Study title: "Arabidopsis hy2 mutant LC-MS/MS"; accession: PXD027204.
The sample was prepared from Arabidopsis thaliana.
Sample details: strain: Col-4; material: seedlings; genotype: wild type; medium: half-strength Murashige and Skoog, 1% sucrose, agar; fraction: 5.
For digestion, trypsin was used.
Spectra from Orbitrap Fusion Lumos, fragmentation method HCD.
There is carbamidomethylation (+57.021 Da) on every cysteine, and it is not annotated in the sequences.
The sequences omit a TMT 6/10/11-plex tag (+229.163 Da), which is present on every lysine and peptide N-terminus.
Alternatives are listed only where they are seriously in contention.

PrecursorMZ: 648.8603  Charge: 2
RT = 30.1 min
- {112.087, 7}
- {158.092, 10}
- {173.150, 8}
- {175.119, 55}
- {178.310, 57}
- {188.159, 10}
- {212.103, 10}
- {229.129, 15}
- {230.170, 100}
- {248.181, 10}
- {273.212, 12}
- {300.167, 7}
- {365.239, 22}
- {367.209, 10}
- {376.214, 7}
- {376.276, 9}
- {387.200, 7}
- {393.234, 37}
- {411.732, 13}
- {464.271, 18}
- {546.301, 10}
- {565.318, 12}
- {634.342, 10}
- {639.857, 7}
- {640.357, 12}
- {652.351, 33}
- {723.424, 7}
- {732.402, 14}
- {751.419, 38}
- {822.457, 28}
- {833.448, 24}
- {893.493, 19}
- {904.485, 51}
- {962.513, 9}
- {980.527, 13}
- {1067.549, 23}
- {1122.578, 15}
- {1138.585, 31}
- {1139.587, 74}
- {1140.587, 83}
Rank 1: YATSVAASAAR (confidence 99%)
Mods: only the fixed ones | Chemical formula: C53[13C]4H94N15[15N]O18 | Monoisotopic mass: 1295.7037 Da | Precursor mass error: +1.8 ppm | Matched intensity: 59% | Bond coverage: 9 of 10 | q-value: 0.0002
Marked peaks: {"imm(R-NH3)": 112.087, "y1-NH3+": 158.092, "y1+": 175.119, "y2-NH3+": 229.129, "cleaved tag": 230.170, "y3-NH3+": 300.167, "a1+": 365.239, "y4-NH3+": 387.200, "b1+": 393.234, "b2+": 464.271, "y6+": 546.301, "b3+": 565.318, "b4-H2O+": 634.342, "parent-H2O++": 639.857, "b4+": 652.351, "a5+": 723.424, "y8+": 732.402, "b5+": 751.419, "b6+": 822.457, "y9+": 833.448, "b7+": 893.493, "y10+": 904.485, "b8-H2O+": 962.513, "b8+": 980.527}